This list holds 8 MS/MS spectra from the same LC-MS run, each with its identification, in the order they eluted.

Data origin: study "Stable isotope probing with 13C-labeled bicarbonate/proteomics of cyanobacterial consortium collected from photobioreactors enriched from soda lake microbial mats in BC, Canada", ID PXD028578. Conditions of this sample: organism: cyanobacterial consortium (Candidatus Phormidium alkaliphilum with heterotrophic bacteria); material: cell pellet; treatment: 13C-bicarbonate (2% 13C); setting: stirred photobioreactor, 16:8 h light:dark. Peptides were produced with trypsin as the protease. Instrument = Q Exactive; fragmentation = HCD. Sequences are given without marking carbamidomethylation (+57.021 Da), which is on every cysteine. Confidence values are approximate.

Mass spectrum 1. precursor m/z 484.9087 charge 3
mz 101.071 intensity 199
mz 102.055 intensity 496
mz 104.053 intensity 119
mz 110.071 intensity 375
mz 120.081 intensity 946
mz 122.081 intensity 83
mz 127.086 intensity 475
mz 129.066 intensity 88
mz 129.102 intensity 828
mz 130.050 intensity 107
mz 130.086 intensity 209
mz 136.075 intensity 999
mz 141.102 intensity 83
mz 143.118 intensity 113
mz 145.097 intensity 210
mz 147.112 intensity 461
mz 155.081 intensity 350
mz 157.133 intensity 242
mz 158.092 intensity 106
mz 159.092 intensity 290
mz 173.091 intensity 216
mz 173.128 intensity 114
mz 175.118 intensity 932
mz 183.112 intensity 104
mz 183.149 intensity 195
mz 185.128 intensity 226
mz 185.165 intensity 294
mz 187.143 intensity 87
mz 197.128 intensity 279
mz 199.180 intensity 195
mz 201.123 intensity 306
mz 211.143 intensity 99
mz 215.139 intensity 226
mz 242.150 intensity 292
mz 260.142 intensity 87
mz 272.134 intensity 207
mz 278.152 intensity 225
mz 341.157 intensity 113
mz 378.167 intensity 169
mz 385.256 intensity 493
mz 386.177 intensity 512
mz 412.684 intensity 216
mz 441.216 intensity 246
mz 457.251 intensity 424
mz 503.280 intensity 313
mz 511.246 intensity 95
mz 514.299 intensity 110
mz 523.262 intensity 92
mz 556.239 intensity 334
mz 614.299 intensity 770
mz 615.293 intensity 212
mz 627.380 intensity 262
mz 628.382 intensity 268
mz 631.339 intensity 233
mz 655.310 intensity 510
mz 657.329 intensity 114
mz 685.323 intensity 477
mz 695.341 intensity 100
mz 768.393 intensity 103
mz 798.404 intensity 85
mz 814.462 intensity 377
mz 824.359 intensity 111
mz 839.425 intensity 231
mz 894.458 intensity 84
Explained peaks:
* 102.055 = imm(E)
* 104.053 = imm(M)
* 129.102 = y1-H2O
* 130.086 = y1-NH3
* 136.075 = imm(Y)
* 147.112 = y1
* 260.142 = y2-H2O
* 272.134 = b2
* 278.152 = y2
* 378.167 = VDY internal
* 386.177 = b3
* 441.216 = y3
* 556.239 = y4
* 655.310 = y5
* 657.329 = a6
* 685.323 = b6
* 768.393 = y6
* 798.404 = b7
* 839.425 = y7
Interpretation: RDNVEALVDYMK, 0.99
Calculated monoisotopic mass: 1451.7079 Da | Cleavages seen: 9 of 11 | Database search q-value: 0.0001 | Neutral mass: 1451.704 Da

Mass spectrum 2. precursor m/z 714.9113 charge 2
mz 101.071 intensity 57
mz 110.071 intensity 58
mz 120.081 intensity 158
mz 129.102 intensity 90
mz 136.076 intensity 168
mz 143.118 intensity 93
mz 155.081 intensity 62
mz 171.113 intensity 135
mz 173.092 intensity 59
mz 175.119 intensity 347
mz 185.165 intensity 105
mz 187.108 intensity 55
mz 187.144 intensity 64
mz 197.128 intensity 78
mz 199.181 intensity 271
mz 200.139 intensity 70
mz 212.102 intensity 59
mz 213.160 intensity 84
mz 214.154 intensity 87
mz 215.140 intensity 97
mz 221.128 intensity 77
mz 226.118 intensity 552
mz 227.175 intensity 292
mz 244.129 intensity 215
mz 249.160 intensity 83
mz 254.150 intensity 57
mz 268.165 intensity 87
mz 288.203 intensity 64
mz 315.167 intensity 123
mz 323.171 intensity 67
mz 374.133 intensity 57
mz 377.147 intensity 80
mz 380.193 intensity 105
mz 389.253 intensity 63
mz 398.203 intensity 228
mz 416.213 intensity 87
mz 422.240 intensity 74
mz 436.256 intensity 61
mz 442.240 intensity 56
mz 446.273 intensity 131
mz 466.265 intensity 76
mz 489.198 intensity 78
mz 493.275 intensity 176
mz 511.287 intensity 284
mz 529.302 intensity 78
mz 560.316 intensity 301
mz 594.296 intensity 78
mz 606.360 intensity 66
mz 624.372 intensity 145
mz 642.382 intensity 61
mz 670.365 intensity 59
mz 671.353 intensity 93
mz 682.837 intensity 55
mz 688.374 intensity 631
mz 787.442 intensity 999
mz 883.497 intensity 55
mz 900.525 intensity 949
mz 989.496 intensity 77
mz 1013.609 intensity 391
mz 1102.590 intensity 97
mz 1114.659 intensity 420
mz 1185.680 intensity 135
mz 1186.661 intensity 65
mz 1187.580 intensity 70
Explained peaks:
* 101.071 = imm(Q)
* 143.118 = VA-CO internal
* 155.081 = AT-H2O internal
* 171.113 = VA internal
* 173.092 = AT internal
* 175.119 = y1
* 185.165 = LV-CO internal
* 187.108 = SV internal
* 187.144 = TL-CO internal
* 197.128 = TL-H2O internal
* 199.181 = LL-CO internal
* 213.160 = LV internal
* 215.140 = TL internal
* 226.118 = b3-H2O
* 227.175 = LL internal
* 244.129 = b3
* 288.203 = y2
* 315.167 = b4
* 389.253 = y3
* 398.203 = b5-H2O
* 416.213 = b5
* 446.273 = y4
* 511.287 = b6-H2O
* 529.302 = b6
* 560.316 = y5
* 624.372 = b7-H2O
* 642.382 = b7
* 670.365 = y6-H2O
* 671.353 = y6-NH3
* 688.374 = y6
* 787.442 = y7
* 883.497 = y8-NH3
* 900.525 = y8
* 1013.609 = y9
* 1114.659 = y10
Interpretation: GSVATLLVQNGTLR, 0.99
Calculated monoisotopic mass: 1427.8096 Da | Cleavages seen: 11 of 13 | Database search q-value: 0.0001 | Neutral mass: 1427.808 Da

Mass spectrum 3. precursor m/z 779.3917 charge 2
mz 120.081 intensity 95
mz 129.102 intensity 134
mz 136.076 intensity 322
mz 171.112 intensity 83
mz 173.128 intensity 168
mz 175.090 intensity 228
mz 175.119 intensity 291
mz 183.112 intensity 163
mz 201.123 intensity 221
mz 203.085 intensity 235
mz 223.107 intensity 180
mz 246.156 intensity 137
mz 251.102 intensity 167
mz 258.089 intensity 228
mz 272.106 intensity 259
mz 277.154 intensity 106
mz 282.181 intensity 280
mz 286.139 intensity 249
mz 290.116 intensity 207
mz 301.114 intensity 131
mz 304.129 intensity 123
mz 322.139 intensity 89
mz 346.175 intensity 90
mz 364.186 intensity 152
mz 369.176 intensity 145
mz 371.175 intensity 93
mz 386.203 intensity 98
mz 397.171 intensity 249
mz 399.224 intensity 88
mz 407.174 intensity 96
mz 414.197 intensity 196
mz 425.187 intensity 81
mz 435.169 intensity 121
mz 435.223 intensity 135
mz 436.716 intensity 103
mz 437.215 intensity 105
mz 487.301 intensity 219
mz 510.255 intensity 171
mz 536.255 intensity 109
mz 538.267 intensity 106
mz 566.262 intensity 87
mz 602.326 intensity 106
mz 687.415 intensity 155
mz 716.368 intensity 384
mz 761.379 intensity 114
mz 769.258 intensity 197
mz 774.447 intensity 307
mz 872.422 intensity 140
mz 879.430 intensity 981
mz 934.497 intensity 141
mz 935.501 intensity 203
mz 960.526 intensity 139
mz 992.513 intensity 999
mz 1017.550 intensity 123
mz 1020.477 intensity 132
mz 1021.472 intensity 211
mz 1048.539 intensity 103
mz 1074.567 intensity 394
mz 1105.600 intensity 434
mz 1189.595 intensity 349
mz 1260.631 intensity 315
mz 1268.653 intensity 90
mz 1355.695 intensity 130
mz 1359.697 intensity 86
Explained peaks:
* 136.076 = imm(Y)
* 175.090 = a2
* 175.119 = y1
* 203.085 = b2
* 223.107 = SY-CO internal
* 246.156 = y2
* 251.102 = SY internal
* 272.106 = b3-H2O
* 277.154 = YL internal
* 290.116 = b3
* 304.129 = ASY-H2O internal
* 322.139 = ASY internal
* 346.175 = SYL-H2O internal
* 364.186 = SYL internal
* 435.169 = b4-H2O
* 435.223 = ASYL internal
* 487.301 = y4
* 538.267 = a5
* 566.262 = b5
* 602.326 = y5
* 716.368 = y6
* 879.430 = y7
* 992.513 = y8
* 1105.600 = y9
* 1268.653 = y10
* 1355.695 = y11
Interpretation: MASYLLYNDQLAR, 0.99
Calculated monoisotopic mass: 1556.7657 Da | Cleavages seen: 10 of 12 | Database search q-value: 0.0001 | Neutral mass: 1556.769 Da

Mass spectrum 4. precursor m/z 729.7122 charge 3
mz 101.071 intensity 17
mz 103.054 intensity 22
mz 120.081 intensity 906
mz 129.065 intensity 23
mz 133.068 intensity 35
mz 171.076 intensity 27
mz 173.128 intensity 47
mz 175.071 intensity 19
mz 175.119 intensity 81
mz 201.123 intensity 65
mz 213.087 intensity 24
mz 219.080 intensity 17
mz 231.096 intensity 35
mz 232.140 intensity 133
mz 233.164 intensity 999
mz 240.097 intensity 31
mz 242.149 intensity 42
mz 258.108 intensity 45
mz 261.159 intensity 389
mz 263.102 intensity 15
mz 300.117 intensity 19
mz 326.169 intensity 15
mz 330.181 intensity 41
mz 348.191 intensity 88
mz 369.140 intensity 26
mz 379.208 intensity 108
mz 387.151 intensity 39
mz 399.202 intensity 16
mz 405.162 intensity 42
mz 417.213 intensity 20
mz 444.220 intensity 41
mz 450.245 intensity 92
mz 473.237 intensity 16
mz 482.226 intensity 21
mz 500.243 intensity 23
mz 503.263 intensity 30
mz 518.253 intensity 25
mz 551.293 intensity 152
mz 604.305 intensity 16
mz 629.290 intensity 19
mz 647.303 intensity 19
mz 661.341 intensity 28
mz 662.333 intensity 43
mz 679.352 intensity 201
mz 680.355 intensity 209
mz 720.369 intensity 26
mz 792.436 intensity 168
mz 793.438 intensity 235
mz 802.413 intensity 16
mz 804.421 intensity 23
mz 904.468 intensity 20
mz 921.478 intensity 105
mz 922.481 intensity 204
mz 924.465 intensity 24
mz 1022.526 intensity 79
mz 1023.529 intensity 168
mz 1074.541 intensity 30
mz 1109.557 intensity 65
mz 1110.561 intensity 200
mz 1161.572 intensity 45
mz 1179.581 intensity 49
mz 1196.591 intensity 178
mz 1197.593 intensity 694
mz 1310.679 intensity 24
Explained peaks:
* 101.071 = a2
* 129.065 = b2
* 175.119 = y1
* 242.149 = b3
* 720.369 = b9-H2O
* 802.413 = y14++
* 1161.572 = b13
Interpretation: AGIVGADGPTHQGLYDIAYLR, 0.90
Calculated monoisotopic mass: 2186.1120 Da | Cleavages seen: 5 of 20 | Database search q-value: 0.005 | Neutral mass: 2186.115 Da
Another precursor seems to contribute: FLSSTEIQTAFGR, 2+, precursor 728.87. Ions: y2 232.140, b2 261.159, b3 348.191, y3 379.208, y4 450.245, y5 551.293, y6 679.352, y7 792.436, y8 921.478, y9 1022.526, y10 1109.557, y11 1196.591

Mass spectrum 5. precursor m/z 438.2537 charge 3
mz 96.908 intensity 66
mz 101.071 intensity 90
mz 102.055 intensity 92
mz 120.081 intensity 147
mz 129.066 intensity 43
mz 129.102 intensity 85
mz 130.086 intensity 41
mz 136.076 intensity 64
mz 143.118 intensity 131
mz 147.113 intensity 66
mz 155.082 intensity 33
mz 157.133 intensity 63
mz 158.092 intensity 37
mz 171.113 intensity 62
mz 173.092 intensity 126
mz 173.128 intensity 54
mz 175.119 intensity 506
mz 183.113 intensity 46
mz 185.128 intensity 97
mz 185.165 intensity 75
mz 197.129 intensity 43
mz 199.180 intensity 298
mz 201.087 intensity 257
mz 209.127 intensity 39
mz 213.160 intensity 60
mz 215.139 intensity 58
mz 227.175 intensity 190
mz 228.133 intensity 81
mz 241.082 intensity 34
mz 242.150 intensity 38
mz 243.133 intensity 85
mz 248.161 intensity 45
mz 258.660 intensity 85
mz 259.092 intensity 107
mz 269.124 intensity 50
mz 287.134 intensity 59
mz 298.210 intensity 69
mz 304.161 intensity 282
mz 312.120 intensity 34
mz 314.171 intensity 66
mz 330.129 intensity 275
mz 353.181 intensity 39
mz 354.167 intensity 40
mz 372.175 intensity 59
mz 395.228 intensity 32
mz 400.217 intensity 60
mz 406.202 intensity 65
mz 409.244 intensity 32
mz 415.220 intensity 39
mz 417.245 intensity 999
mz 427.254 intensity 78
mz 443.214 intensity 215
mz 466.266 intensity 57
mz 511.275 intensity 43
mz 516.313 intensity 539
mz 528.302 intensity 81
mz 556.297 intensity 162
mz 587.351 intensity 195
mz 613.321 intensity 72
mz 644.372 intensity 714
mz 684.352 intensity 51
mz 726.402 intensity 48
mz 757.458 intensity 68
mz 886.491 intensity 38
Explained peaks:
* 101.071 = GA-CO internal
* 102.055 = imm(E)
* 129.066 = GA internal
* 143.118 = IG-CO internal
* 157.133 = LA-CO internal
* 158.092 = y1-NH3
* 171.113 = IG internal
* 173.092 = AE-CO internal
* 175.119 = y1
* 185.128 = LA internal
* 185.165 = VL-CO internal
* 199.180 = a2
* 201.087 = AE internal
* 209.127 = y3++
* 213.160 = VL internal
* 215.139 = EI-CO internal
* 227.175 = b2
* 228.133 = GAV internal
* 241.082 = EE-H2O internal
* 242.150 = IGA internal
* 243.133 = EI internal
* 258.660 = y4++
* 259.092 = EE internal
* 287.134 = y2-NH3
* 298.210 = b3
* 304.161 = y2
* 312.120 = AEE-H2O internal
* 314.171 = LAE internal
* 330.129 = AEE internal
* 354.167 = EEI-H2O internal
* 372.175 = EEI internal
* 400.217 = y3-NH3
* 409.244 = b4-H2O
* 417.245 = y3
* 427.254 = b4
* 443.214 = LAEE internal
* 516.313 = y4
* 528.302 = a5
* 556.297 = b5
* 587.351 = y5
* 644.372 = y6
* 726.402 = b7
* 757.458 = y7
* 886.491 = y8
Interpretation: ILAEEIGAVLER, 0.99
Calculated monoisotopic mass: 1311.7398 Da | Cleavages seen: 10 of 11 | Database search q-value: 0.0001 | Neutral mass: 1311.739 Da

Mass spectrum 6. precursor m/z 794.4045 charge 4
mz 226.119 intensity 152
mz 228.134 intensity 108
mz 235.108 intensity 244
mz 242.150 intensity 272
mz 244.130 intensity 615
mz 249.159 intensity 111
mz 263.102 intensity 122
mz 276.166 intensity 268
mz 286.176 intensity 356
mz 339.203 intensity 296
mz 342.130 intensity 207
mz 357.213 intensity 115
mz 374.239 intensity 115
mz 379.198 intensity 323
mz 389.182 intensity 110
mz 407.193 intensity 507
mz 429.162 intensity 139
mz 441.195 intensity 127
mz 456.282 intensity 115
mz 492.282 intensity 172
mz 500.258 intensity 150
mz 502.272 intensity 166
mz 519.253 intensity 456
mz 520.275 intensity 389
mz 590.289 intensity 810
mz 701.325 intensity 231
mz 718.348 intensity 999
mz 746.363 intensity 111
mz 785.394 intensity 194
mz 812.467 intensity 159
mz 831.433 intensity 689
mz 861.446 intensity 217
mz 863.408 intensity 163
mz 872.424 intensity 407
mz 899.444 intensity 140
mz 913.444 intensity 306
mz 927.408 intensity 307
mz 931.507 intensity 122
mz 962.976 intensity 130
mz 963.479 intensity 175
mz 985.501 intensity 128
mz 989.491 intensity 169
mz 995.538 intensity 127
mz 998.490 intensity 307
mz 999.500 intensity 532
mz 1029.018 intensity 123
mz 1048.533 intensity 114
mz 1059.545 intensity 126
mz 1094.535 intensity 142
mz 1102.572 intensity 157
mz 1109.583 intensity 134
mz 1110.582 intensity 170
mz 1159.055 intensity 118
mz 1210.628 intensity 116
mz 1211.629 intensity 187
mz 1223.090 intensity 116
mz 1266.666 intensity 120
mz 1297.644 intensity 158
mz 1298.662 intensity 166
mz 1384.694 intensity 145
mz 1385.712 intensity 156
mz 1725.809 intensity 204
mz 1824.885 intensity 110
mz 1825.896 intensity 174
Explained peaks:
* 226.119 = b3-H2O
* 228.134 = IN internal
* 235.108 = AY internal
* 242.150 = LQ internal
* 244.130 = b3
* 276.166 = y2
* 339.203 = PLQ internal
* 342.130 = PDE internal
* 379.198 = a4
* 389.182 = b4-H2O
* 407.193 = b4
* 429.162 = ESPD internal
* 441.195 = PDEV internal
* 492.282 = a5
* 502.272 = b5-H2O
* 519.253 = y4
* 520.275 = b5
* 590.289 = y5
* 701.325 = y6-NH3
* 718.348 = y6
* 831.433 = y7
* 985.501 = y17++
* 1029.018 = y18++
* 1059.545 = y9
* 1094.535 = y19++
* 1159.055 = y20++
* 1223.090 = y21++
* 1384.694 = y24++
Interpretation: TAAYIPLQEMSINRVESPDEVLQANETR, 0.90
Calculated monoisotopic mass: 3173.5663 Da | Cleavages seen: 14 of 27 | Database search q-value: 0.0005 | Neutral mass: 3173.589 Da

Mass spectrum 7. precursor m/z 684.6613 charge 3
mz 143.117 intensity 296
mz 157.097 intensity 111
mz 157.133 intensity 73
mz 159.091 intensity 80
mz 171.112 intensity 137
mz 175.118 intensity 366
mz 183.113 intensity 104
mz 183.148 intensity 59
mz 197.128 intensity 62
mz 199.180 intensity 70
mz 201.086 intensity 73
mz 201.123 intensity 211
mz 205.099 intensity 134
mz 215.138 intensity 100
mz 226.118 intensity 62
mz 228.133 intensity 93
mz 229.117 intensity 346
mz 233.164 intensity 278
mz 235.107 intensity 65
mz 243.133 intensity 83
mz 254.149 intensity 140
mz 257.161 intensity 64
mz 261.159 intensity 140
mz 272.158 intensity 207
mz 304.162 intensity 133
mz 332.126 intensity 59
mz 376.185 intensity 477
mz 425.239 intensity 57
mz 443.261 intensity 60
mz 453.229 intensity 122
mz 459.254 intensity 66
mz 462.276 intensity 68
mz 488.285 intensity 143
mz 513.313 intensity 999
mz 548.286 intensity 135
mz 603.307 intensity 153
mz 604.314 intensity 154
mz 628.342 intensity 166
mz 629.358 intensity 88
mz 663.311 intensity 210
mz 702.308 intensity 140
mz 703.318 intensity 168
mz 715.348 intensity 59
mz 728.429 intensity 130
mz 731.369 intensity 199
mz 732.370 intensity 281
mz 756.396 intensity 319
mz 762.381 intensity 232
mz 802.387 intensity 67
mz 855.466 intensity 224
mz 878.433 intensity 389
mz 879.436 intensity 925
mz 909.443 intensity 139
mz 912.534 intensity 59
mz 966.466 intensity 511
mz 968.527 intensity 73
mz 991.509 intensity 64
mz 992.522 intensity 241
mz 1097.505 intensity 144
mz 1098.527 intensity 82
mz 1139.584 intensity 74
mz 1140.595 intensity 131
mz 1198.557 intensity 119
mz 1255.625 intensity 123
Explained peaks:
* 175.118 = y1
* 257.161 = y4++
* 513.313 = y4
* 628.342 = y5
* 756.396 = y6
* 855.466 = y7
Interpretation: MNSCIFMAEIVQDPQLR, 0.90
Calculated monoisotopic mass: 2050.9638 Da | Cleavages seen: 5 of 16 | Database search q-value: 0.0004 | Neutral mass: 2050.962 Da
Another precursor seems to contribute: LDFIFQDALER, 2+, precursor 683.86. Ions: b2 229.117, y2 304.162, b3 376.185, y4 488.285, y5 603.307, y6 731.369, y7 878.433

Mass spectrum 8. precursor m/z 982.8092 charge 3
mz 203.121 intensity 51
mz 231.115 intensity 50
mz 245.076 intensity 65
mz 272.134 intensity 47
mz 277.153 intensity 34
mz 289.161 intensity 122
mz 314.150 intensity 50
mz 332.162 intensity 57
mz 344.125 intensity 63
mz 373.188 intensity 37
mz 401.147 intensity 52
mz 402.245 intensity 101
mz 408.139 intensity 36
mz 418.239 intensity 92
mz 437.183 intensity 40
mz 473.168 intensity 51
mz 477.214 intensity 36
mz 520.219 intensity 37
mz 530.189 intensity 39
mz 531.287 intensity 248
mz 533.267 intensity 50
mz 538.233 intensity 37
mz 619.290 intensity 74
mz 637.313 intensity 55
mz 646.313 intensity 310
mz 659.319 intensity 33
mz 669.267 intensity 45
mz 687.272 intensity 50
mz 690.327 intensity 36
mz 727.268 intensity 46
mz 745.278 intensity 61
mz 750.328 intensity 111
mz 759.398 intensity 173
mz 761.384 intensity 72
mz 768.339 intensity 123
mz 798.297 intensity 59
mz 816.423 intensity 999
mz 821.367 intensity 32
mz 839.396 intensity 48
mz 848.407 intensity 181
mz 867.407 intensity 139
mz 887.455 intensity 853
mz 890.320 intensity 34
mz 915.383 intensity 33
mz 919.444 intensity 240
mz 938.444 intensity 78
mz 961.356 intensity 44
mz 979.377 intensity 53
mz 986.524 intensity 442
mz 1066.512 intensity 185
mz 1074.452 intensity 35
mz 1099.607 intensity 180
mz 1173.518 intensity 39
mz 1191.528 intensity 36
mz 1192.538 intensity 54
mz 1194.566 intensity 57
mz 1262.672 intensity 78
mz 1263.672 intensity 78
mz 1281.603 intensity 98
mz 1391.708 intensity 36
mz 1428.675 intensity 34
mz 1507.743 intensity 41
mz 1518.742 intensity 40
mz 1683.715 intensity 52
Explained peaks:
* 418.239 = y4
* 533.267 = y5
* 848.407 = y8
* 919.444 = y9
* 1066.512 = y10
* 1194.566 = y11
* 1281.603 = y12
* 1428.675 = y13
* 1518.742 = b13
Interpretation: MKLELAQFDELEAFSQFASDLDAATR, 0.90
Calculated monoisotopic mass: 2945.4117 Da | Cleavages seen: 8 of 25 | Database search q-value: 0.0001 | Neutral mass: 2945.406 Da